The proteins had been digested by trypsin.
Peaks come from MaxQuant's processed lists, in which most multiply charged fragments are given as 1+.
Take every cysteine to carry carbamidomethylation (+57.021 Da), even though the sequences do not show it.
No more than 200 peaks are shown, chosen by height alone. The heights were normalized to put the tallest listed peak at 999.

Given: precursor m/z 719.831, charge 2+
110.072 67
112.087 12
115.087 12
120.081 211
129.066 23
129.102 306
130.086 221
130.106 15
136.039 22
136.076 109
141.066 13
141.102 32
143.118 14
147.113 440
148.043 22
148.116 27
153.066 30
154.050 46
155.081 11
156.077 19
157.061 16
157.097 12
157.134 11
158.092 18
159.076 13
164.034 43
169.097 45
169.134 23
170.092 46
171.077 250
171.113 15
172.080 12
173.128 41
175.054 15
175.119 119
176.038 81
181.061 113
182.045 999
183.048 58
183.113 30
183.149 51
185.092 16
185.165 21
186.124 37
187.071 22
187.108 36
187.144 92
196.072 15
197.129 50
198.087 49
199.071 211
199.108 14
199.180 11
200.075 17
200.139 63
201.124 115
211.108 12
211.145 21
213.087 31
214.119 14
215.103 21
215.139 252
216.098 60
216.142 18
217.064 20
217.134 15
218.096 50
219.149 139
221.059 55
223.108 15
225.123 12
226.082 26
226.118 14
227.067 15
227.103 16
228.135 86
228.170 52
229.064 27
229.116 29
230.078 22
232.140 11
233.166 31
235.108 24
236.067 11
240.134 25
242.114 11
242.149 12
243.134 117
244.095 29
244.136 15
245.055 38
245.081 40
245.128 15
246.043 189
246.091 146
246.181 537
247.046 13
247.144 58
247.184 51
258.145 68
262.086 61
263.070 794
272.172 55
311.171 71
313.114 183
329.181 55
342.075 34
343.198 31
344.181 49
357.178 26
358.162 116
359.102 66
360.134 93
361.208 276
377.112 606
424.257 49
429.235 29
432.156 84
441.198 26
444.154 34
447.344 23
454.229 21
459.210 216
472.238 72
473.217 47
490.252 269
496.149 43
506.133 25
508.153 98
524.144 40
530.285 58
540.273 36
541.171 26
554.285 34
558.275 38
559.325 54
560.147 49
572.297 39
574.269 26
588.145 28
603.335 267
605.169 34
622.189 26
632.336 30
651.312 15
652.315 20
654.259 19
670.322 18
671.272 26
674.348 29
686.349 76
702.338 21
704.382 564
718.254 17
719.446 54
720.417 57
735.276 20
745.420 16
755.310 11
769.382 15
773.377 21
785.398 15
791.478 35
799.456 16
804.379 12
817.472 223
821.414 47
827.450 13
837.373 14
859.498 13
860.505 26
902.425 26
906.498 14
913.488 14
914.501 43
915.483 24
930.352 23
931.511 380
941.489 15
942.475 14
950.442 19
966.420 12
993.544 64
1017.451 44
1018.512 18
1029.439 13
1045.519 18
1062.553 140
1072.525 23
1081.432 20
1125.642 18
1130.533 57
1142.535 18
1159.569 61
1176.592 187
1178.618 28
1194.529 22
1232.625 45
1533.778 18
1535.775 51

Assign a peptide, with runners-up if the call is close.
DM[Oxidation]NMNITLEDVK [very high]

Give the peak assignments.
147.113 (y1+), 246.181 (y2+), 361.208 (y3+), 490.252 (y4+), 603.335 (y5+), 704.382 (y6+), 817.472 (y7+), 931.511 (y8+), 1062.553 (y9+), 1176.592 (y10+), 263.070 (b2+), 377.112 (b3+), 508.153 (b4+), 735.276 (b6+), 129.102 (y1-H2O+), 130.086 (y1-NH3+), 228.170 (y2-H2O+), 343.198 (y3-H2O+), 344.181 (y3-NH3+), 472.238 (y4-H2O+), 799.456 (y7-H2O+), 1045.519 (y9-NH3+), 1159.569 (y10-NH3+), 199.071 (b2-CH4SO+), 313.114 (b3-CH4SO+), 359.102 (b3-H2O+), 444.154 (b4-CH4SO+), 605.169 (b5-NH3+), 187.108 (internal-DV-CO), 187.144 (internal-IT-CO), 197.129 (internal-IT-H2O), 200.139 (internal-NI-CO), 215.103 (internal-DV), 215.139 (internal-IT), 218.096 (internal-NM-CO), 225.123 (internal-LE-H2O), 228.135 (internal-NI), 243.134 (internal-LE), 246.091 (internal-NM), 262.086 (internal-M[Oxidation]N), 311.171 (internal-NIT-H2O), 329.181 (internal-NIT), 358.162 (internal-LED), 360.134 (internal-NMN), 459.210 (internal-TLED), 473.217 (internal-NMNI), 130.106 (y1-H2O+ isotope), 148.116 (y1+ isotope), 200.075 (b2-CH4SO+ isotope), 216.142 (internal-IT isotope), 244.136 (internal-LE isotope), 247.184 (y2+ isotope)

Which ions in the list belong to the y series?
y1, y2, y3, y4, y5, y6, y7, y8, y9 and y10.